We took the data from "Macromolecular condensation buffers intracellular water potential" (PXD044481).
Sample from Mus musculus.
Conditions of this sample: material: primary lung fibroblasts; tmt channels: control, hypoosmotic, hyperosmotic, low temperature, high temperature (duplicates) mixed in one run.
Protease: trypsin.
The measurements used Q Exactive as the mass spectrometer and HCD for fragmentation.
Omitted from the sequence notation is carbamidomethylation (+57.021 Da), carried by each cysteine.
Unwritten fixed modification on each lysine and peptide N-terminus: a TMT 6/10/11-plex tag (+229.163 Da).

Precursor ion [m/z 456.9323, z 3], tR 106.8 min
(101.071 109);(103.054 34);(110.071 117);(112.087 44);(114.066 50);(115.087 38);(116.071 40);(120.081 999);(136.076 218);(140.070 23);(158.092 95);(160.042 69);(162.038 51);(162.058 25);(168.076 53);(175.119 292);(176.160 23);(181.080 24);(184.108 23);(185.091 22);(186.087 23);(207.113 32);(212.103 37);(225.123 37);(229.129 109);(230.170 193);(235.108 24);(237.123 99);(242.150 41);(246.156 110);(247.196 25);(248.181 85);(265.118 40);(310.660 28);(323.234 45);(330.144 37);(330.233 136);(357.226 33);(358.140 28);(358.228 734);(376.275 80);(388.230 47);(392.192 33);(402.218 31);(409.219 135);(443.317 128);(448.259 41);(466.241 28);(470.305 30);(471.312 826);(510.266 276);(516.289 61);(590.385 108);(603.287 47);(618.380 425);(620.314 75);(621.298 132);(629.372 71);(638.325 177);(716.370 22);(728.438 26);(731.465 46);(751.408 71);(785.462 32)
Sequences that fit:
#1 QLFLQTYAR: 99%
PTMs: only the fixed ones; Monoisotopic mass: 1367.7764 Da; Bonds covered: 8 of 8; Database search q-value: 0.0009; Protein: Coatomer subunit alpha (Copa, Q8CIE6); Measured neutral mass: 1367.775 Da
Interpreted peaks: 120.08 [F immonium]; 471.31 [b2]; 358.23 [b1]; 618.38 [b3]; 175.12 [y1]; 510.27 [y4]; 136.08 [Y immonium]; 230.17 [whole tag]; 638.33 [y5]; 330.23 [a1]; 409.22 [y3]; 621.30 [y5-NH3]; 443.32 [a2]; 246.16 [y2]; 101.07 [Q immonium]; 229.13 [y2-NH3]; 590.39 [a3]; 237.12 [internal TY-CO]; 158.09 [y1-NH3]; 620.31 [y5-H2O]; 751.41 [y6]; 731.47 [b4]; 112.09 [R-NH3 immonium]; 242.15 [internal LQ]; 265.12 [internal TY]; 392.19 [y3-NH3]; 207.11 [internal YA-CO]; 310.66 [y5-H2O++]; 235.11 [internal YA]